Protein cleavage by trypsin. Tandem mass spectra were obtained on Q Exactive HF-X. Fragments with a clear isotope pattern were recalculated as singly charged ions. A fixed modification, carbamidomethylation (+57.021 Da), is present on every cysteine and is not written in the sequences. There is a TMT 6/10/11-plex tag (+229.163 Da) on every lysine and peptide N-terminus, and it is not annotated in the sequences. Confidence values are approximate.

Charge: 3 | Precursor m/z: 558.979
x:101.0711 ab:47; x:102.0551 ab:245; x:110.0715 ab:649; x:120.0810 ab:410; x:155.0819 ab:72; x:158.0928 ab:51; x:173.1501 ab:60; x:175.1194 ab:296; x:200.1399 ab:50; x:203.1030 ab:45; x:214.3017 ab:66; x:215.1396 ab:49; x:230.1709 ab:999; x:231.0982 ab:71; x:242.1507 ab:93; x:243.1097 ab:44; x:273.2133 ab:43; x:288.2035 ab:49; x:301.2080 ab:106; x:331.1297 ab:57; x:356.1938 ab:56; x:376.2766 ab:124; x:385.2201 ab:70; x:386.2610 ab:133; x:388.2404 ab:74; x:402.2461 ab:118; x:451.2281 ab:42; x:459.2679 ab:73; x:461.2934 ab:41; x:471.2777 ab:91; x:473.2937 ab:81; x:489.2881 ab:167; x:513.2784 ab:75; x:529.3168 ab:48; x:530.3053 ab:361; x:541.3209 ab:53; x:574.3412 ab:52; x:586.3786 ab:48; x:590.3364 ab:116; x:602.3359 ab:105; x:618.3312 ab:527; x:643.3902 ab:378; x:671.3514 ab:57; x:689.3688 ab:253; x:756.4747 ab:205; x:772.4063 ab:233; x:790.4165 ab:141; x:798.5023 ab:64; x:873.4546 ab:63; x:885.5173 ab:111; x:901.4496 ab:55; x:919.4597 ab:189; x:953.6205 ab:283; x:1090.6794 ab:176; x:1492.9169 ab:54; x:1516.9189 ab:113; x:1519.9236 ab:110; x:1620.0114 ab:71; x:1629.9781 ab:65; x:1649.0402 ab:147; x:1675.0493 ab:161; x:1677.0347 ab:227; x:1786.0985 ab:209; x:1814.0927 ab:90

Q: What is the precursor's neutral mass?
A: 1673.915 Da, i.e. (m/z − 1.00728) × 3.

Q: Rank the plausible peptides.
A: ASTEATELLQNIR, very strong, 99%

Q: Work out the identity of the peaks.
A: 175.1194 = y1; 288.2035 = y2; 402.2461 = y3; 530.3053 = y4; 643.3902 = y5; 756.4747 = y6; 885.5173 = y7; 301.2080 = b1; 388.2404 = b2; 489.2881 = b3; 618.3312 = b4; 689.3688 = b5; 790.4165 = b6; 919.4597 = b7; 158.0928 = y1-NH3; 385.2201 = y3-NH3; 513.2784 = y4-NH3; 471.2777 = b3-H2O; 671.3514 = b5-H2O; 772.4063 = b6-H2O; 901.4496 = b7-H2O; 273.2133 = a1; 461.2934 = a3; 590.3364 = a4; 356.1938 = internal LQN; 101.0711 = Q immonium; 102.0551 = E immonium; 230.1709 = whole tag

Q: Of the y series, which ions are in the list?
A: y1, y2, y3, y4, y5, y6 and y7.